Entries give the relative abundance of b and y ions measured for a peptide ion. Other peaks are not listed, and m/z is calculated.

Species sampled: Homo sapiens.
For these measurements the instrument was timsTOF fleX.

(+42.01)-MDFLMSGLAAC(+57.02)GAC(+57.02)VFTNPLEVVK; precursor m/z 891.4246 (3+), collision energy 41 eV
798.4720	312 "y7"
832.9104	984 "y15++"
899.5197	984 "y8"
937.4158	593 "b8"
953.4817	703 "y18++"
996.9977	859 "y19++"
1008.4529	156 "b9"
1046.5880	890 "y9"
1062.5179	999 "y20++"
1079.4900	765 "b10"
1145.6565	328 "y10"

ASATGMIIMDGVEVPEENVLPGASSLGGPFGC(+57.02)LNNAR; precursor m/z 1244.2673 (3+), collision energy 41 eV
725.3488	937 "y14++"
747.3566	546 "y6"
837.9045	702 "y17++"
876.4318	187 "b9"
894.4465	156 "y18++"
991.4587	172 "b10"
1048.4802	718 "b11"
1048.4993	484 "y9"
1105.5208	999 "y10"
1162.5422	765 "y11"
1178.5712	749 "y23++"

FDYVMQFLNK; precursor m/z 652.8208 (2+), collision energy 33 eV
780.4073	141 "y6"
879.4757	505 "y7"
1042.5391	999 "y8"
1044.4860	129 "b8"
1157.5659	259 "y9"

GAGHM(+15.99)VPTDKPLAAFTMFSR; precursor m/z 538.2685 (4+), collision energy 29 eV
788.3760	172 "y6"
882.3774	156 "b9"
1010.4724	999 "b10"
1011.5004	172 "y18++"
1043.5343	827 "y9"

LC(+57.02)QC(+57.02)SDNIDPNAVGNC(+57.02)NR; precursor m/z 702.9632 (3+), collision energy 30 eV
501.2327	999 "y9++"
878.3131	174 "b7"
904.4054	793 "y8"
991.3972	412 "b8"
1001.4581	840 "y9"
1106.4241	190 "b9"

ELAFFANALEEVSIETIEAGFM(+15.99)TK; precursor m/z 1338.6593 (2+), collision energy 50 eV
799.3655	599 "y7"
864.4250	338 "b8"
912.4495	999 "y8"
977.5091	692 "b9"
1013.4972	661 "y9"
1106.5516	999 "b10"
1142.5398	569 "y10"
1255.6239	369 "y11"
1334.6627	184 "b12"

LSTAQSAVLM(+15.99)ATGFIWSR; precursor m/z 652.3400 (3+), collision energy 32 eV
765.4042	458 "y6"
871.4883	229 "b9"
921.4644	624 "y17++"
937.4890	541 "y8"
1018.5237	999 "b10"
1084.5244	687 "y9"

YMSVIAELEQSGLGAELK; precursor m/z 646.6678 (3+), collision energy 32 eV
729.3959	999 "y14++"
902.4942	815 "y9"
907.4594	126 "b8"
1031.5367	402 "y10"
1144.6208	448 "y11"

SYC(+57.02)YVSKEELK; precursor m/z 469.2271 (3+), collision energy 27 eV
574.1966	128 "b4"
578.2894	653 "y9++"
733.4091	307 "y6"
832.4775	205 "y7"
995.5408	999 "y8"

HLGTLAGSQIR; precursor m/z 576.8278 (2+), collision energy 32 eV
737.3940	405 "b8"
744.4363	135 "y7"
902.5054	810 "y9"
978.5367	149 "b10"
1015.5895	999 "y10"

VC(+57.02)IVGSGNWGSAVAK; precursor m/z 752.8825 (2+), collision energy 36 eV
529.2803	489 "b5"
973.4560	574 "b9"
976.4847	617 "y10"
1033.5061	957 "y11"
1132.5746	999 "y12"

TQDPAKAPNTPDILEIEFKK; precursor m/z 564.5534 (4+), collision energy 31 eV
772.4219	414 "y13++"
796.4017	357 "b15++"
809.4152	485 "b8"
906.5295	143 "y7"
907.5065	485 "y16++"
917.4651	614 "b17++"
923.4581	999 "b9"
1019.6136	414 "y8"
1024.5059	300 "b10"
1121.5586	814 "b11"
1134.6405	514 "y9"
1231.6932	785 "y10"